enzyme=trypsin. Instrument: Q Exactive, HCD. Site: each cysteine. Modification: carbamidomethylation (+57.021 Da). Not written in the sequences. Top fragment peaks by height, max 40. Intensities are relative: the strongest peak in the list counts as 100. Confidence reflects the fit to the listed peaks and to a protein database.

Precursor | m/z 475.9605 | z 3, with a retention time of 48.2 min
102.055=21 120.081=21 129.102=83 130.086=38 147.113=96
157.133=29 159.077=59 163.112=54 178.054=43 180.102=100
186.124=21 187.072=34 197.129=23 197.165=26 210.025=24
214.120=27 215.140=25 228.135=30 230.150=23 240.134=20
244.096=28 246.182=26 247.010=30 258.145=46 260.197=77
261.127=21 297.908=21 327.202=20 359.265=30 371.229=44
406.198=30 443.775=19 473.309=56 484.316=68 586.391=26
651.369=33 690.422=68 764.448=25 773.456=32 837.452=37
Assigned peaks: {"y1": 147.113, "y2": 260.197, "y3": 359.265, "y4": 473.309, "y5": 586.391, "b2": 258.145, "b3": 371.229, "b4": 484.316, "y1-18": 129.102, "y1-17": 130.086, "b2-18": 240.134, "a2": 230.150, "int(INV)": 327.202, "imm. E": 102.055}
Candidate peptides:
1. KELILNEINVLK: 99%
Modified residues: none
Theoretical neutral mass: 1424.8603 Da
Precursor error: -0.4 ppm
Intensity explained: 42%
Backbone bonds with an ion: 8 of 11
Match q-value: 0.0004
Precursor neutral mass: 1424.860 Da
Order taken from the database: K1-E2, L5-E7